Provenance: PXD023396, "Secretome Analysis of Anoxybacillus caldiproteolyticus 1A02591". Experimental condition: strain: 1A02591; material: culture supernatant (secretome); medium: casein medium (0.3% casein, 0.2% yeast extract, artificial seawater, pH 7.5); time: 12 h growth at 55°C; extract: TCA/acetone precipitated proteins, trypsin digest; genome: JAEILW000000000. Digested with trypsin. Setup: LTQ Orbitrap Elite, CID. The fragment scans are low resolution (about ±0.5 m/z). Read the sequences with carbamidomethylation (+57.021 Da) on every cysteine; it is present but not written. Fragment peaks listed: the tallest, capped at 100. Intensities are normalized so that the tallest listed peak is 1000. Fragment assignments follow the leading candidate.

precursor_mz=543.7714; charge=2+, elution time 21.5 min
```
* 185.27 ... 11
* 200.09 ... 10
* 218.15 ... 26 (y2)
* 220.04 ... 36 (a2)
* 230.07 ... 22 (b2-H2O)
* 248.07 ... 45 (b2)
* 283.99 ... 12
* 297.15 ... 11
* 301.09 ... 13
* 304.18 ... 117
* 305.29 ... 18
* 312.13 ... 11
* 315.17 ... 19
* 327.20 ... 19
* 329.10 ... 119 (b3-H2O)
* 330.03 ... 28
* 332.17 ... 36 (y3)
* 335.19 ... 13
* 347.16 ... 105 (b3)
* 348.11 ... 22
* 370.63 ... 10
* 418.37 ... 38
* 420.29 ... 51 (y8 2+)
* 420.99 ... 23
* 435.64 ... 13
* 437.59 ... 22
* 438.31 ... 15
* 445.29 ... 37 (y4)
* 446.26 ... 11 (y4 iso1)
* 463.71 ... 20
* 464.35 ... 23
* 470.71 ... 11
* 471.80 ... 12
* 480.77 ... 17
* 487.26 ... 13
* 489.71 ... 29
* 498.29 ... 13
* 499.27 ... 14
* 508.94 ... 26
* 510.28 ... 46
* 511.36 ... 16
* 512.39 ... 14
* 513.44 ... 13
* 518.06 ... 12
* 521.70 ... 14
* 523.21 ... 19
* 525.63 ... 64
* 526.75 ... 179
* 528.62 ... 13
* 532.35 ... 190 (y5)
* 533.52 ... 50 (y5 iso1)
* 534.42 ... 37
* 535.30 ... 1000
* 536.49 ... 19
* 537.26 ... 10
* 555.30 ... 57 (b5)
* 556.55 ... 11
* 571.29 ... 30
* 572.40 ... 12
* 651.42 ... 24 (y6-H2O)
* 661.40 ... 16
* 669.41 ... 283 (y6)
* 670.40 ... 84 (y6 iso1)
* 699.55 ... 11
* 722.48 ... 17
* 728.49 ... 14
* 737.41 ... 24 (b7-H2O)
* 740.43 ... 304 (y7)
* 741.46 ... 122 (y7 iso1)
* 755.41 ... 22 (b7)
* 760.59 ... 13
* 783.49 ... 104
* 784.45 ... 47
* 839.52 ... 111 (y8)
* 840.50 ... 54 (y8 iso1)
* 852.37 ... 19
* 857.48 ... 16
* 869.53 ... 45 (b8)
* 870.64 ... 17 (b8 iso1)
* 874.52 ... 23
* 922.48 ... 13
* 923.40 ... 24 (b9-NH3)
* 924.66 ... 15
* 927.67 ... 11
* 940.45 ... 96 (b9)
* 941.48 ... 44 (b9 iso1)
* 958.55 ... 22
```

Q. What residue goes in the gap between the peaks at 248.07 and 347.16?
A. Taking the difference yields 99.09, in agreement with valine (V), residue mass 99.07.

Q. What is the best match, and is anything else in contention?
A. CSVAHSLNAK
How sure: 99%

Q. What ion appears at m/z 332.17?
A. The peak at m/z 332.17 is y3: the last 3 residues (NAK), charge 1+.

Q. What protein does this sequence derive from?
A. Putative redox protein (HNR31_002658, A0A7V9Z8D0), residues 116 to 125.